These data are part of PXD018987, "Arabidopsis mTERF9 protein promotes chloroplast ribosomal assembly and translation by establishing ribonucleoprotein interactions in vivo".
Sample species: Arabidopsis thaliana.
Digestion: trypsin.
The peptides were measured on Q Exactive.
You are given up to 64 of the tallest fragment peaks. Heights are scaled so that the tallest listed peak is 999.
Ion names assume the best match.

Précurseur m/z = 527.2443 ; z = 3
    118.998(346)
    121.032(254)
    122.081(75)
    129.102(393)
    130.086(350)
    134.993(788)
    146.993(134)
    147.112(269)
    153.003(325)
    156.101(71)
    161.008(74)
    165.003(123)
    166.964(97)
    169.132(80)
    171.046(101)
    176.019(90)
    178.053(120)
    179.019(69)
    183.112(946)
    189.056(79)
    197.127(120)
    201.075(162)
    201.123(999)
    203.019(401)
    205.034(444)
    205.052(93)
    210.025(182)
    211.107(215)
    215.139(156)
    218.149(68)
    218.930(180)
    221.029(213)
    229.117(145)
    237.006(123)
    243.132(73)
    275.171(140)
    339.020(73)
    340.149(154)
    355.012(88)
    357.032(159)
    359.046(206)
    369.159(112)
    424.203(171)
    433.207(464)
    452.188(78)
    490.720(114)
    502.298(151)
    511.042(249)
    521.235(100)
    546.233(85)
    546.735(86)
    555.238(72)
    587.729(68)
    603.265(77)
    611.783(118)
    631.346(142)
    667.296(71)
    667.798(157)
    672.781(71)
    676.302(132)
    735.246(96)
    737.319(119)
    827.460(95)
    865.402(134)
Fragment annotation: 147.112 [y1+] | 218.149 [y2+] | 275.171 [y3+] | 502.298 [y5+] | 631.346 [y6+] | 827.460 [y8+] | 490.720 [y9++] | 555.238 [y10++] | 611.783 [y11++] | 676.302 [y12++] | 229.117 [b2+] | 129.102 [y1-H2O+] | 130.086 [y1-NH3+] | 546.233 [y10-H2O++] | 546.735 [y10-NH3++] | 603.265 [y11-NH3++] | 667.296 [y12-H2O++] | 667.798 [y12-NH3++] | 211.107 [b2-H2O+] | 340.149 [b3-H2O+] | 735.246 [b6-H2O+] | 201.123 [a2+] | 521.235 [parent-H2O+++]
Peptide: EVELEDPVENIGAK, carrying a calcium ion in place of two protons (+37.947 Da) at an undetermined site
Certainty: 90%